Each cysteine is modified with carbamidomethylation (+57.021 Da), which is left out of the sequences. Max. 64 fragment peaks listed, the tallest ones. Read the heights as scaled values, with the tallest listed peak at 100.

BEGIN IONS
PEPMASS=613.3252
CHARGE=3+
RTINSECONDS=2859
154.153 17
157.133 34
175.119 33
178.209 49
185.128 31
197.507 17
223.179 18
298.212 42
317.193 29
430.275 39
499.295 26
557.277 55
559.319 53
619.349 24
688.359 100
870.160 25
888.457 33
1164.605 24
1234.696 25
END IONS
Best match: ALLALEGGPEAQEELAAR [90%]
Elemental formula: C79H132N22O28 | Calculated monoisotopic mass: 1836.9581 Da | Bonds covered: 8 of 17 | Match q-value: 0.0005 | Protein match: Chromosome-partitioning protein parB (parB, I7GC04) | Order not fixed by the main ion series: A1-L2, A4-G8, P9-Q12
Peak assignments: 157.133 [a2], 175.119 [y1], 185.128 [b2], 298.212 [b3], 317.193 [y3], 430.275 [y4], 557.277 [y10++], 559.319 [y5], 688.359 [y6]

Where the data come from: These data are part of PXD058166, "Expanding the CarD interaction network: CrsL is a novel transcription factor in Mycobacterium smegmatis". organism=Mycolicibacterium smegmatis. The sample: material: cells; genotype: CarD-FLAG; treatment: anhydrotetracycline induction; dose: 1 ng/mL anhydrotetracycline; time: stationary phase (24 h); medium: Middlebrook 7H9 with 0.2% glycerol and 0.05% Tween 80; extract: anti-FLAG immunoprecipitation eluate. Digest: trypsin. Instrument: Orbitrap Fusion Lumos, HCD.